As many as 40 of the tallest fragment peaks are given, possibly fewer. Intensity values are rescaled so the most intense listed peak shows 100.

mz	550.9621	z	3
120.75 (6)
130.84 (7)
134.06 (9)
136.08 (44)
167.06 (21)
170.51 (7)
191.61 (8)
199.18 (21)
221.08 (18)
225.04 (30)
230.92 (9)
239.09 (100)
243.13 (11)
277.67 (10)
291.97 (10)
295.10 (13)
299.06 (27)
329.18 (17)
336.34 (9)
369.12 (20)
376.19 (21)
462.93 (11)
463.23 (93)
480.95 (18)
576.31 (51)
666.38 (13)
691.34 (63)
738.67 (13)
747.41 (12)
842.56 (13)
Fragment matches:
* 136.08 = immonium Y
* 199.18 = a2
* 243.13 = internal LE
* 329.18 = internal LTN
* 376.19 = y3
* 463.23 = y4
* 576.31 = y5
* 666.38 = b6-18
* 691.34 = y6
Best candidate: LLTNLEYLDLSSNR (90%)
PTMs: none | Formula: C72H119N19O25 | Monoisotopic mass: 1649.8625 Da | Matched intensity: 47% | Cleavages seen: 4 of 13 | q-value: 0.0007 | Precursor neutral mass: 1649.864 Da | Order not fixed by the main ion series: L1-L8, S12-R14

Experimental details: Recorded for this sample: organism: Arabidopsis thaliana; strain: Columbia; material: native 2D gel piece of submerged culture medium; genotype: wild type; medium: B5 liquid medium with 1% sucrose; extract: in-gel Lys-C/trypsin digest. Proteins were digested with trypsin. The instrument in this experiment was Q Exactive; ions were fragmented by HCD.